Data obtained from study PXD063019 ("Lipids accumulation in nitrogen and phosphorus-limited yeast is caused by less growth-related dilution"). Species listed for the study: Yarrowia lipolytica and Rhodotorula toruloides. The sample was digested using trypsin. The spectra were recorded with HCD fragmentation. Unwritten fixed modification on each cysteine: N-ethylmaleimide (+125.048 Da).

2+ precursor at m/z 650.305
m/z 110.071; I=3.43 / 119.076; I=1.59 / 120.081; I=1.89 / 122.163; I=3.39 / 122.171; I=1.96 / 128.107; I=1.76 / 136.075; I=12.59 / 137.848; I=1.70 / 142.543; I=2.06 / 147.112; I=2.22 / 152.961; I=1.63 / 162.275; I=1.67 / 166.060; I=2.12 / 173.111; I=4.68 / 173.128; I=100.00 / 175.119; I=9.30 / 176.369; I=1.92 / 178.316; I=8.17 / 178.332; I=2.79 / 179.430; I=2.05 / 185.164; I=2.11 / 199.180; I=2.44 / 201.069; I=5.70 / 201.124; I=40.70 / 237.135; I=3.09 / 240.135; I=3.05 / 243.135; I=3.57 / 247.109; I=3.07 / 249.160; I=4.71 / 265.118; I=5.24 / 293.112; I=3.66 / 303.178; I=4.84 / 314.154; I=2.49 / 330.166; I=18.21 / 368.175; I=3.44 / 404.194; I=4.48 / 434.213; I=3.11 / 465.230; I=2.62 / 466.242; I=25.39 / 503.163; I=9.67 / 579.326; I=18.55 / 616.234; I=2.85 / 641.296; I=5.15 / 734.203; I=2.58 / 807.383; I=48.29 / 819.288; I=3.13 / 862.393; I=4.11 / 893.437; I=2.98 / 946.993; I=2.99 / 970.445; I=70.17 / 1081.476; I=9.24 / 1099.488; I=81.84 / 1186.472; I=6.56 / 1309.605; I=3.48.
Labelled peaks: 136.075 = Imm-Y; 173.128 = a2; 175.119 = y1; 201.124 = b2; 243.135 = internal LE; 265.118 = internal EY-CO; 293.112 = internal EY; 303.178 = y2; 330.166 = b3; 404.194 = y5^2+; 466.242 = y3; 579.326 = y4; 641.296 = p-H2O^2+; 807.383 = y5; 970.445 = y6; 1081.476 = y7-H2O; 1099.488 = y7
Matches: {"SLEYCIYQR": 0.99}
Elemental formula: C58H86N14O18S
Theoretical neutral mass: 1298.5965 Da
Share of listed intensity explained: 79%
Measured neutral mass: 1298.595 Da
Residues the ladder does not order: S1-L2